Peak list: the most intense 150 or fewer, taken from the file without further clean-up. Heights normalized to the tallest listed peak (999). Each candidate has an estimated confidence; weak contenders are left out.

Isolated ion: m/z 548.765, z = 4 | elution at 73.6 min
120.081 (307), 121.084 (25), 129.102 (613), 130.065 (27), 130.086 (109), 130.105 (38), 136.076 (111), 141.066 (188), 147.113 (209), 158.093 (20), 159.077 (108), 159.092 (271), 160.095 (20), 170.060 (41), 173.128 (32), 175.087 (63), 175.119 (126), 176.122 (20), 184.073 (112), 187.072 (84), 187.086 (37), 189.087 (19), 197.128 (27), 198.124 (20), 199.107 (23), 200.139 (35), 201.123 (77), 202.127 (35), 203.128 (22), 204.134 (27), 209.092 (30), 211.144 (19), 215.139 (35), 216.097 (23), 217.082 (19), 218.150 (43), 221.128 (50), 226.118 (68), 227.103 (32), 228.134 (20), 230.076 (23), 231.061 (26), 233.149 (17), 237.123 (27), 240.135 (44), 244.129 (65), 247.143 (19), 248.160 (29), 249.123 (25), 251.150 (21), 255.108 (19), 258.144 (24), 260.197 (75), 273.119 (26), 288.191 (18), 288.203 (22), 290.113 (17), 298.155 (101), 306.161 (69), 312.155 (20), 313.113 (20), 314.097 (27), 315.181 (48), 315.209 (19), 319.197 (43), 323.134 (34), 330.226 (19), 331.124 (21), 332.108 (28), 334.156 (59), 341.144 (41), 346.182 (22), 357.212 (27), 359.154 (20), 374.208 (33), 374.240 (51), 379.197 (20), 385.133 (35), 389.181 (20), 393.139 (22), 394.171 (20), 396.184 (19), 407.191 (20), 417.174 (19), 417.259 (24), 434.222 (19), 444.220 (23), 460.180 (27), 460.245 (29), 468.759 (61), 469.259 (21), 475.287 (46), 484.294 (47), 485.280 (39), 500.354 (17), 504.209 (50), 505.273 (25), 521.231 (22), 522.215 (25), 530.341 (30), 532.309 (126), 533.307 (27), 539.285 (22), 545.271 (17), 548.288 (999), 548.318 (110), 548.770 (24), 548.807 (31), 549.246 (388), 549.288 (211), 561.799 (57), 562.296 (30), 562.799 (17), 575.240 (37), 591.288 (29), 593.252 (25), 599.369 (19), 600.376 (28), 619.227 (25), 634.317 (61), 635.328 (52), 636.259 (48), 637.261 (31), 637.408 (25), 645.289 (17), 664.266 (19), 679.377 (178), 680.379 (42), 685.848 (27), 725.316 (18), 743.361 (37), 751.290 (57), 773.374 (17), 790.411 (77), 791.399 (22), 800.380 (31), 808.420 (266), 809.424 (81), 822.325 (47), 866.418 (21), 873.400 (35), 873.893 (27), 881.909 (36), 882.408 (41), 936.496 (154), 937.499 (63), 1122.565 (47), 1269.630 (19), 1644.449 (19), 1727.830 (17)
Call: ADDKYNDTFWKEFGTNIK
How sure: 0.99
PTMs: none
Molecular formula: C100H142N24O32
Matched intensity: 46%
Bond coverage: 14 of 17
Order not shown by the fragments: A1-D2, D3-K4, T8-F9
Fragment matches: 120.081 Imm-F; 121.084 Imm-F 13C; 129.102 y1-H2O; 130.086 y1-NH3; 130.105 y1-H2O 13C; 136.076 Imm-Y; 147.113 y1; 159.077 a2; 159.092 Imm-W; 160.095 Imm-W 13C; 187.072 b2; 189.087 internal-DT-CO; 200.139 internal-NI-CO; 216.097 internal-TN; 217.082 internal-DT; 221.128 internal-TF-CO; 228.134 internal-NI; 230.076 internal-ND; 231.061 internal-DD; 244.129 internal-DK; 249.123 internal-TF; 255.108 internal-GTN-H2O; 258.144 y5-NH3++; 260.197 y2; 273.119 internal-GTN; 306.161 internal-FW-CO; 313.113 internal-NDT-H2O; 315.181 internal-WK; 331.124 internal-NDT; 334.156 internal-FW; 357.212 y3-NH3; 359.154 internal-DDK; 374.240 y3; 393.139 internal-YND; 407.191 internal-DKY; 460.245 y8-NH3++; 468.759 y8++; 469.259 y8++ 13C; 475.287 y4; 521.231 internal-DKYN; 522.215 internal-DDKY; 532.309 y5; 561.799 y9++; 562.296 y9++ 13C; 562.799 y9++ 13C2; 575.240 b5-H2O; 591.288 internal-FWKE; 593.252 b5; 679.377 y6; 680.379 y6 13C; 685.848 y11++; 743.361 y12++; 790.411 y7-H2O; 791.399 y7-NH3; 800.380 y13++; 808.420 y7; 809.424 y7 13C; 822.325 b7; 873.400 y14-NH3++; 881.909 y14++; 882.408 y14++ 13C

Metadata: The sample was taken from Homo sapiens. Fragmentation | HCD.